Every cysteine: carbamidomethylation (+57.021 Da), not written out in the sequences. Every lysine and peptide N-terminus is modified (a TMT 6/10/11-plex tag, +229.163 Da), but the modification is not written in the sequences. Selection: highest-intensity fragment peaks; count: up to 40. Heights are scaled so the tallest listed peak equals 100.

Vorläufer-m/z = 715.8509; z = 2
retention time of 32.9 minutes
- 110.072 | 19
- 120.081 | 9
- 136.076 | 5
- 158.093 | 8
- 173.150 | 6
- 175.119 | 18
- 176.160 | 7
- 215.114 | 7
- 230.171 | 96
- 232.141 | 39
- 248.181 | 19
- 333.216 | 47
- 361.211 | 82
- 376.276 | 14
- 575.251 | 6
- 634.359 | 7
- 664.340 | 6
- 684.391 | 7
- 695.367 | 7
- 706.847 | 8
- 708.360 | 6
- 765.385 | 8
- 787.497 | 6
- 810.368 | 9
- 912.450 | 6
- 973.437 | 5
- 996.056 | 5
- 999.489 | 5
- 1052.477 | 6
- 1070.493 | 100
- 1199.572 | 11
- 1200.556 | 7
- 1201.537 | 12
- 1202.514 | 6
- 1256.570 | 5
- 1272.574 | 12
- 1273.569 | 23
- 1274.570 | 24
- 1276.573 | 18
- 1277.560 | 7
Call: MPYSGFSAEGR (secure)
PTMs: only the fixed ones
Chemical formula: C60[13C]4H96N15[15N]O19S
Calculated monoisotopic mass: 1429.6863 Da
Mass error: +0.7 ppm
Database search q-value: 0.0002
Precursor neutral mass: 1429.687 Da
Residues the ladder does not order: A8-E9
Ions assigned: 120.081 Imm-F; 136.076 Imm-Y; 158.093 y1-17; 175.119 y1; 215.114 y2-17; 230.171 whole tag; 232.141 y2; 333.216 a1; 361.211 b1; 706.847 p-18^2; 708.360 b4; 765.385 b5; 810.368 y8; 912.450 b6; 973.437 y9; 999.489 b7; 1052.477 y10-18; 1070.493 y10; 1199.572 b9

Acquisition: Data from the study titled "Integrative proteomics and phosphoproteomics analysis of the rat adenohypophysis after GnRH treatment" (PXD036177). Sample origin: Rattus norvegicus. Conditions of this sample: material: adenohypophysis; multiplexed conditions: negative control and GnRH (gonadorelin) treated. enzyme=trypsin. Acquisition: HCD on Q Exactive HF.